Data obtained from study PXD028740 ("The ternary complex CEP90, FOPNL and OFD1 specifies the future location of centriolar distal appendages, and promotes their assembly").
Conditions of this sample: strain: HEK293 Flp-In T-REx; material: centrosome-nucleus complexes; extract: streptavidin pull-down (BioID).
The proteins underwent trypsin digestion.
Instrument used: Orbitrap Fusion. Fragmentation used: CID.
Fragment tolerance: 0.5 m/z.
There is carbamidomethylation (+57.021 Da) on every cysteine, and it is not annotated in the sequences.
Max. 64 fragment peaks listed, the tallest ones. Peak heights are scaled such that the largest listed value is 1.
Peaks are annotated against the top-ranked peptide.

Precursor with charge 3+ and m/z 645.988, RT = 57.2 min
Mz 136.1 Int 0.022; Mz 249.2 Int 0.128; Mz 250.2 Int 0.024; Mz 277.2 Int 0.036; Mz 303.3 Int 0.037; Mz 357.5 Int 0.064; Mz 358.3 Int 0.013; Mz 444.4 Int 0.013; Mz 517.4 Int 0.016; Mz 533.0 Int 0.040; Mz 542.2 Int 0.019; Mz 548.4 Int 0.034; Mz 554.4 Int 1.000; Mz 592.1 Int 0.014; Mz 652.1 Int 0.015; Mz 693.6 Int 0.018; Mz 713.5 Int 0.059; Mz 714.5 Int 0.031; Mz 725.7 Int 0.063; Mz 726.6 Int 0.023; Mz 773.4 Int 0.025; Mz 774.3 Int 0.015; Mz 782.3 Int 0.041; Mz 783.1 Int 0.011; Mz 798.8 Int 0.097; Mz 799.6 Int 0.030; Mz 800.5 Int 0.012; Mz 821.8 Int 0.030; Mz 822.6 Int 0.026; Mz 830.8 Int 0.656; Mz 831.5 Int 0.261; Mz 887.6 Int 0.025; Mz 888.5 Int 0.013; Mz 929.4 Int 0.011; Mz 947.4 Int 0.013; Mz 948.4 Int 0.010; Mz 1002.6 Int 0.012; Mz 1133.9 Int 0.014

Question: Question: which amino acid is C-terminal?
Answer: Arginine (R).

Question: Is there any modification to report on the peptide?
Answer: Yes, report oxidation on M5.

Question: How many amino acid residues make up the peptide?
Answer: The peptide has 17 residues.

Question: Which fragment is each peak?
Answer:
mz,ion
303.3,y2 +KR
517.4,y4 +VD
713.5,y6 +PV
357.5,y6++
887.6,y8 +SS
1002.6,y9 +D
725.7,y13++
782.3,y14++ +L
830.8,y15++ +P
554.4,y15+++
277.2,b2 +YI
249.2,a2
714.5,y6 M+1
888.5,y8 M+1

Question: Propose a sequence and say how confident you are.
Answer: YIPLM[Oxidation]DNADSSPVVDKR (99%)

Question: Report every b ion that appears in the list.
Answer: b2.

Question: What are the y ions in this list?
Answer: y2, y4, y6, y8, y9, y13, y14 and y15.

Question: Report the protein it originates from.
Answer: Kinectin (KTN1, Q86UP2), residues 233 to 249.